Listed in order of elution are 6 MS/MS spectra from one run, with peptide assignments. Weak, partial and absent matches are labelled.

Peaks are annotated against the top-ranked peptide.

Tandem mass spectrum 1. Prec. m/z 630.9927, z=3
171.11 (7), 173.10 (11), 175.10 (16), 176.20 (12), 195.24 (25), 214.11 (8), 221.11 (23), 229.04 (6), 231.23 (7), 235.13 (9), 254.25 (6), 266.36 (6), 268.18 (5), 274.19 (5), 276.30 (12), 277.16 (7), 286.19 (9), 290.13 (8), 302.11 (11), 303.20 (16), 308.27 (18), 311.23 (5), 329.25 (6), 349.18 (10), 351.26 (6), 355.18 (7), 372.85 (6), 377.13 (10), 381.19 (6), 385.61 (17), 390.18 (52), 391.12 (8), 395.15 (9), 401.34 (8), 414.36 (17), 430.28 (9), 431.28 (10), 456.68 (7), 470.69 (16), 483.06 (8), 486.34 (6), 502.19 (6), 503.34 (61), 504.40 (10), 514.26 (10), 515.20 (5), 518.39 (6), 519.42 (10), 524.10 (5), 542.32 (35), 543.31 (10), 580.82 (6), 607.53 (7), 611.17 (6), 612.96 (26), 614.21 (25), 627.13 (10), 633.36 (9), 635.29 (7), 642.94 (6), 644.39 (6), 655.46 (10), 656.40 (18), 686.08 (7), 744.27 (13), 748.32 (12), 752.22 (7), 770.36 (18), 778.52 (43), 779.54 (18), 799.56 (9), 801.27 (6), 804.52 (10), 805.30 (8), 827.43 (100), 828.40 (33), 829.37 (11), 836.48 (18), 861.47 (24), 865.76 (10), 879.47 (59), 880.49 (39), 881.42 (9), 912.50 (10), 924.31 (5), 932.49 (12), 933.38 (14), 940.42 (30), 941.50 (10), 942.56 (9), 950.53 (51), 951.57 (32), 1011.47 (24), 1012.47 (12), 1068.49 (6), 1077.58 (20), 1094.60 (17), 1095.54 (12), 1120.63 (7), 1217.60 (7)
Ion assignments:
* 175.10 = y1 +R
* 303.20 = y3 +GA
* 390.18 = y4 +S
* 503.34 = y5 +I
* 195.24 = b2 +HG
* 308.27 = b3 +I
* 395.15 = b4 +S
* 542.32 = b5 +F
* 655.46 = b6 +I
* 770.36 = b7 +D
* 827.43 = b8 +G
* 414.36 = b8^2
* 940.42 = b9 +L
* 470.69 = b9^2
* 1011.47 = b10 +A
* 286.19 = y3-NH3
* 486.34 = y5-NH3
* 290.13 = b3-H2O
* 1094.60 = b11-H2O
* 391.12 = y4 iso1
* 504.40 = y5 iso1
* 543.31 = b5 iso1
* 828.40 = b8 iso1
* 941.50 = b9 iso1
* 1012.47 = b10 iso1
* 1095.54 = b11-H2O iso1
Candidate: HGISFIDGLATFQ[Deamidated]ISGAR, moderate
Observed mass: 1889.956 Da

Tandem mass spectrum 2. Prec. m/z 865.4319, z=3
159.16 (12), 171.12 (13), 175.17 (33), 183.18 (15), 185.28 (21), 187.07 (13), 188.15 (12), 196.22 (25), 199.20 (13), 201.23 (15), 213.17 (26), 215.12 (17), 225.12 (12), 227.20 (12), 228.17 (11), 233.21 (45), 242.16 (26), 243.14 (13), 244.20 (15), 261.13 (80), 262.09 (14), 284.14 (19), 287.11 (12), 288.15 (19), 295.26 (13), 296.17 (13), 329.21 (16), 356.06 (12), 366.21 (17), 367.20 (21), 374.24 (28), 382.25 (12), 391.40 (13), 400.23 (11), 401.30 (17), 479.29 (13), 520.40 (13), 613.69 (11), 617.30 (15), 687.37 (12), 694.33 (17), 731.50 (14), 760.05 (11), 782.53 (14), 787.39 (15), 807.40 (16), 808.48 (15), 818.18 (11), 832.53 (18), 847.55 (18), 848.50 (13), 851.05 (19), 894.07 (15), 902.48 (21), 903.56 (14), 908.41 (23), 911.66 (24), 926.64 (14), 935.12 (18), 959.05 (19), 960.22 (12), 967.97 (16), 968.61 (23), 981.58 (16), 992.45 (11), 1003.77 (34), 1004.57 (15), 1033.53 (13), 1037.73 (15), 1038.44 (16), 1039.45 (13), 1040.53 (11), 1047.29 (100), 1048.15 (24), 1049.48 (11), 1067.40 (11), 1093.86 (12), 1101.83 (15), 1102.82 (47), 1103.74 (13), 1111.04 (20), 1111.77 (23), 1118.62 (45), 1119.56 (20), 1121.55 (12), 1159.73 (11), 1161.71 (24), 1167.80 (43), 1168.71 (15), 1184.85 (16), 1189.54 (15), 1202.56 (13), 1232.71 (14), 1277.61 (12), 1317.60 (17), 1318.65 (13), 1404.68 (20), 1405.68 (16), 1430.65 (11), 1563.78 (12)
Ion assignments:
* 175.17 = y1 +R
* 288.15 = y2 +L
* 401.30 = y3 +I
* 201.23 = y3^2
* 981.58 = y8
* 1563.78 = y14
* 782.53 = y14^2
* 911.66 = y16^2 +EE
* 967.97 = y17^2 +L
* 1003.77 = y18^2 +A
* 1047.29 = y19^2 +S
* 1111.04 = y20^2 +Q
* 1167.80 = y21^2 +L
* 261.13 = b2 +ME
* 374.24 = b3 +L
* 902.48 = b8
* 1033.53 = b19^2
* 233.21 = a2
* 903.56 = b8 iso1
Candidate: MELQSALEEAEAS[Dehydrated]LEHEEGKILR, very weak / MELQSALEEAEASLE[Dehydrated]HEEGKILR, very weak / MELQSALEEAE[Dehydrated]ASLEHEEGKILR, very weak
Observed mass: 2593.274 Da

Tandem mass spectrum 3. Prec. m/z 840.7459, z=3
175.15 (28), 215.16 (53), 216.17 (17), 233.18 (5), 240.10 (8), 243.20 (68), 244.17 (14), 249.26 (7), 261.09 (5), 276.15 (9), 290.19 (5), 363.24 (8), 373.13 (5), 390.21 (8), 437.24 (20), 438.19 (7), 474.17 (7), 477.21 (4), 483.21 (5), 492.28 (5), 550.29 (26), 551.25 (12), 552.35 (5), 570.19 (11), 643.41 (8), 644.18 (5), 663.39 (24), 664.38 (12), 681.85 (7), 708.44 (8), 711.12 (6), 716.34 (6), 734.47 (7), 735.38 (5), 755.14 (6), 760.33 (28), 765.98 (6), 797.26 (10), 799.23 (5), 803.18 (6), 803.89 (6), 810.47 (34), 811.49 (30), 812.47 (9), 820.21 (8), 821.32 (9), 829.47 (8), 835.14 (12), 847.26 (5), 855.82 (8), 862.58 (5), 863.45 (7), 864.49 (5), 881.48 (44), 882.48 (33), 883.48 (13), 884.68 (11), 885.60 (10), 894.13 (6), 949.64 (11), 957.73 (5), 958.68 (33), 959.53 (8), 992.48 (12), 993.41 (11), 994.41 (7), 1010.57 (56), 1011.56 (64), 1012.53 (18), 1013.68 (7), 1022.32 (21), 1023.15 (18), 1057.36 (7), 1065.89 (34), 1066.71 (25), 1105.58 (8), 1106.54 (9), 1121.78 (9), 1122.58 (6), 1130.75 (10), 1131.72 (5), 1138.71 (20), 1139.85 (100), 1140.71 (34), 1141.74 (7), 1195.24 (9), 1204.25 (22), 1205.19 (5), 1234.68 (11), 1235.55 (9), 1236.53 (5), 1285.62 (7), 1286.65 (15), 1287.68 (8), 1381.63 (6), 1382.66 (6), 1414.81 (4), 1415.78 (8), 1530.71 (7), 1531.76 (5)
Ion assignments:
* 175.15 = y1 +R
* 290.19 = y2 +D
* 437.24 = y3 +F
* 550.29 = y4 +L
* 276.15 = y4^2
* 663.39 = y5 +L
* 810.47 = y6 +F
* 881.48 = y7 +A
* 1010.57 = y8 +E
* 1138.71 = y9 +K
* 1285.62 = y10 +F
* 643.41 = y10^2
* 1414.81 = y11 +E
* 829.47 = y13^2 +QD
* 894.13 = y14^2 +Q[Deamidated]
* 958.68 = y15^2 +E
* 1065.89 = y17^2 +SK
* 1139.85 = y18^2 +F
* 760.33 = y18^3
* 1204.25 = y19^2 +E
* 243.20 = b2 +IE
* 390.21 = b3 +F
* 477.21 = b4 +S
* 734.47 = b6 +KE
* 1106.54 = b9 +Q[Deamidated]QD
* 1382.66 = b11 +EF
* 855.82 = b14^2 +KEA
* 992.48 = y8-H2O
* 949.64 = y15-H2O^2
* 1130.75 = y18-H2O^2
* 1195.24 = y19-H2O^2
* 716.34 = b6-H2O
* 215.16 = a2
* 835.14 = p-H2O^3
* 438.19 = y3 iso1
* 551.25 = y4 iso1
* 664.38 = y5 iso1
Candidate: IEFSKEQ[Deamidated]QDEFKEAFLLFDR, weak / IEFSKEQQ[Deamidated]DEFKEAFLLFDR, very weak
From protein: Myosin light chain 1/3, skeletal muscle isoform (MYL1, P05976)
Observed mass: 2519.216 Da

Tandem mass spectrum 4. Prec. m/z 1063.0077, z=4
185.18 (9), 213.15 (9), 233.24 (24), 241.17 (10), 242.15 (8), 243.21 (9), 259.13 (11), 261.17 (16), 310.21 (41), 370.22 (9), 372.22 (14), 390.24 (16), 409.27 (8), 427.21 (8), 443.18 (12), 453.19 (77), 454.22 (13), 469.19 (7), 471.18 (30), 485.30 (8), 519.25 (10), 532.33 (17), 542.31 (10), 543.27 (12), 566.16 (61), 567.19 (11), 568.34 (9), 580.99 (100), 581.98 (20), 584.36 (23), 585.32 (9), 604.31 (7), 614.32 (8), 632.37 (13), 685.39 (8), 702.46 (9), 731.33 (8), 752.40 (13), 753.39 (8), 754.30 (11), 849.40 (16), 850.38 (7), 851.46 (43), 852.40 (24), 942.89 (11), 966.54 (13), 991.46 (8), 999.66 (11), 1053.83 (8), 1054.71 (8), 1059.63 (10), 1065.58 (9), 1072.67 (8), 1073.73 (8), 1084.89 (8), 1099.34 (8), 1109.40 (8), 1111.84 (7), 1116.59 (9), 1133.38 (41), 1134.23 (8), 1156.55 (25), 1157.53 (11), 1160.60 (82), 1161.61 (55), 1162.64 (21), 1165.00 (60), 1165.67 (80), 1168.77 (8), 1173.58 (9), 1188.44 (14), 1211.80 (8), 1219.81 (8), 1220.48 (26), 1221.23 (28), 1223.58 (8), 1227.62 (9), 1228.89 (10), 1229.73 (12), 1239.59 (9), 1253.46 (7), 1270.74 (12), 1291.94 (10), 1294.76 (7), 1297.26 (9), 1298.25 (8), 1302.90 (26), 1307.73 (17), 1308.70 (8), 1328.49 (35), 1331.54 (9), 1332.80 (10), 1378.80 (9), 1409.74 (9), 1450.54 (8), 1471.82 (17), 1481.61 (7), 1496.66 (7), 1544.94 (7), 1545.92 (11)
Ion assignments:
* 310.21 = y2 +YK
* 213.15 = y3^2 +D
* 752.40 = y7
* 851.46 = y8 +V
* 966.54 = y9 +D
* 532.33 = y10^2 +P
* 1160.60 = y11 +P
* 580.99 = y11^2
* 1307.73 = y12 +F
* 1378.80 = y13 +A
* 1168.77 = y30^3
* 261.17 = b2 +FL
* 390.24 = b3 +E
* 519.25 = b4 +E
* 632.37 = b5 +L
* 999.66 = b16^2
* 1544.94 = b25^2
* 1133.38 = b28^3 +PPD
* 243.21 = b2-H2O
* 372.22 = b3-H2O
* 614.32 = b5-H2O
* 233.24 = a2
* 604.31 = a5
* 852.40 = y8 iso1
* 1161.61 = y11 iso1
* 1308.70 = y12 iso1
Candidate: FLEELLTTQC[Carbamidomethyl]DRFSQEEIKNMWAAFPPDVGGNVDYK isolated at M+1, very weak / FLEELLTTQC[Carbamidomethyl]DRFSQEEIKN[Deamidated]MWAAFPPDVGGNVDYK, very weak / FLEELLTTQ[Deamidated]C[Carbamidomethyl]DRFSQEEIKNMWAAFPPDVGGNVDYK, very weak / FLEELLTTQC[Carbamidomethyl]DR[Deamidated]FSQEEIKNMWAAFPPDVGGNVDYK, very weak
Observed mass: 4248.002 Da (M+1 peak)

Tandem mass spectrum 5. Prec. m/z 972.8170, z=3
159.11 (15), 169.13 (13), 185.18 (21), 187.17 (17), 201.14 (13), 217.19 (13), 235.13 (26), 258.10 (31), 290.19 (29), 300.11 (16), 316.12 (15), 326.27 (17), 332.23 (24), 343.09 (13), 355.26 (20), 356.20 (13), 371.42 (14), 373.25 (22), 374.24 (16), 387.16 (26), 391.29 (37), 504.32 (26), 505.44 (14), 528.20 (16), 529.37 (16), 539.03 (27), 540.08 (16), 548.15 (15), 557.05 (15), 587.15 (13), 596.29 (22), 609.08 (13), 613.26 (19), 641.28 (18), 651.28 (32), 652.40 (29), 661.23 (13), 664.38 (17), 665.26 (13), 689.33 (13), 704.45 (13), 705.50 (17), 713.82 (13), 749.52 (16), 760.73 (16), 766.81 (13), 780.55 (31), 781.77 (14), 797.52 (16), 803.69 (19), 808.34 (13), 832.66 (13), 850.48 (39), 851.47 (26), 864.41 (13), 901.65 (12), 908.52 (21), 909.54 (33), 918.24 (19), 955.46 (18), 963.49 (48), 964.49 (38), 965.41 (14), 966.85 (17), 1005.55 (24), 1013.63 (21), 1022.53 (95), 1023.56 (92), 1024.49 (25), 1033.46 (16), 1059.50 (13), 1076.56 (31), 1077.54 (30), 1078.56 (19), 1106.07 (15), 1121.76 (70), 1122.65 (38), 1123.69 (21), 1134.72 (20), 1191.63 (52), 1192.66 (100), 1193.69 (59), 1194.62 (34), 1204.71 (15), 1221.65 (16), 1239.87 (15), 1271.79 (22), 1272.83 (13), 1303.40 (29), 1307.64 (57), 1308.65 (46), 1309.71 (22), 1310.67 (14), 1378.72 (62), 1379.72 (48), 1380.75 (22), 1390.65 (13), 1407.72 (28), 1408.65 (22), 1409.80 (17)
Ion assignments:
* 290.19 = y2 +TR[Methyl]
* 391.29 = y3 +T
* 504.32 = y4 +L
* 651.28 = y5 +F
* 326.27 = y5^2
* 780.55 = y6 +E
* 908.52 = y7 +Q
* 1022.53 = y8 +N
* 1121.76 = y9 +V
* 1192.66 = y10 +A
* 1307.64 = y11 +D
* 1378.72 = y12 +A
* 373.25 = b4
* 664.38 = b7 +YGA
* 850.48 = b9 +GE
* 963.49 = b10 +L
* 1076.56 = b11 +L
* 1191.63 = b12 +D
* 713.82 = b14^2 +FS
* 258.10 = a3
* 966.85 = p-H2O^3
* 851.47 = b9 iso1
* 1122.65 = y9 iso1
* 1193.69 = y10 iso1
* 1308.65 = y11 iso1
* 1379.72 = y12 iso1
Candidate: TPSSYGAGELLDFSLADAVNQEFLTTR[Methyl], strong
Calculated monoisotopic mass: 2915.4189 Da
Precursor error: +3.5 ppm
Matched intensity: 43%
Bonds covered: 18 of 26
From protein: Desmin (DES, P17661)
Observed mass: 2915.429 Da

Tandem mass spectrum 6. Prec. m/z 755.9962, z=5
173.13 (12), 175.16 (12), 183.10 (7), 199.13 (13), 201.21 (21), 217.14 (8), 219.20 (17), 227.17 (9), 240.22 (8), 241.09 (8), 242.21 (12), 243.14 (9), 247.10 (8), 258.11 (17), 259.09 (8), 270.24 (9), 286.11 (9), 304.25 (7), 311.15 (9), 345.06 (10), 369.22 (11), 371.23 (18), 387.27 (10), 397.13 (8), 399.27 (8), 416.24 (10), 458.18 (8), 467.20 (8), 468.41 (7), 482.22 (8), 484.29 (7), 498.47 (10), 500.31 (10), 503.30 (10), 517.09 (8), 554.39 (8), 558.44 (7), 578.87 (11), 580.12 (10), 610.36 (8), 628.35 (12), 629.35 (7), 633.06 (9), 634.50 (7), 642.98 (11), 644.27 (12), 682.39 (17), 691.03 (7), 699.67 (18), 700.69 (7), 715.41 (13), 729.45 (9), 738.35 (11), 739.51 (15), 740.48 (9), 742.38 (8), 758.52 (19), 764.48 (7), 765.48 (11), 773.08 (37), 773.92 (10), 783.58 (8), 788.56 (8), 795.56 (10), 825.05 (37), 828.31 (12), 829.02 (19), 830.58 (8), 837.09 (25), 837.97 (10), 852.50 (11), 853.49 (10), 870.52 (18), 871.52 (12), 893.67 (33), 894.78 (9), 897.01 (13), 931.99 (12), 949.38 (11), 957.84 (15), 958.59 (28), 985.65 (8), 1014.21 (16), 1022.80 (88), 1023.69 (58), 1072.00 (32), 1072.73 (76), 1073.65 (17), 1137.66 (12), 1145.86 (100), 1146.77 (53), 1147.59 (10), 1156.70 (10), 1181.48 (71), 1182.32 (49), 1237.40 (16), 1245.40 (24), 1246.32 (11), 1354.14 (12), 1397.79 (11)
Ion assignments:
* 175.16 = y1 +R
* 304.25 = y2 +E
* 554.39 = y4 +HL
* 682.39 = y5 +Q
* 795.56 = y6 +L
* 1156.70 = y9 +SHH
* 642.98 = y10^2 +Q
* 1397.79 = y11 +L
* 773.08 = y12^2 +F
* 837.09 = y13^2 +Q
* 893.67 = y14^2 +L
* 1022.80 = y16^2 +EE
* 1072.00 = y17^2 +V
* 1145.86 = y18^2 +F
* 1181.48 = y19^2 +A
* 1245.40 = y20^2 +Q
* 830.58 = y20^3
* 201.21 = b2 +LS
* 387.27 = b4 +SV
* 500.31 = b5 +I
* 628.35 = b6 +Q
* 870.52 = b8 +EL
* 286.11 = y2-H2O
* 399.27 = y3-H2O
* 183.10 = b2-H2O
* 270.24 = b3-H2O
* 369.22 = b4-H2O
* 482.22 = b5-H2O
* 610.36 = b6-H2O
* 739.51 = b7-H2O
* 852.50 = b8-H2O
* 173.13 = a2
* 740.48 = b7-H2O iso1
* 871.52 = b8 iso1
Candidate: LSSVIQELLSSEQAFVEELQFLQSHHLQHLER isolated at M+1, strong
Calculated monoisotopic mass: 3773.9377 Da
Matched intensity: 42%
Bonds covered: 21 of 31
From protein: Obscurin (OBSCN, Q5VST9)
Observed mass: 3774.945 Da (M+1 peak)

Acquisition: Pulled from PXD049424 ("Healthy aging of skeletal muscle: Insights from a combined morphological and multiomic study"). Biological source: Homo sapiens. Experimental condition: material: skeletal muscle biopsy; clinical group: healthy (no neuromuscular disorder); extract: whole tissue protein lysate, tryptic digest. Enzyme used for proteolysis: trypsin. Fragmentation was carried out by HCD, with Orbitrap Fusion Lumos as the instrument. MS2 resolution: low (0.5 m/z tolerance).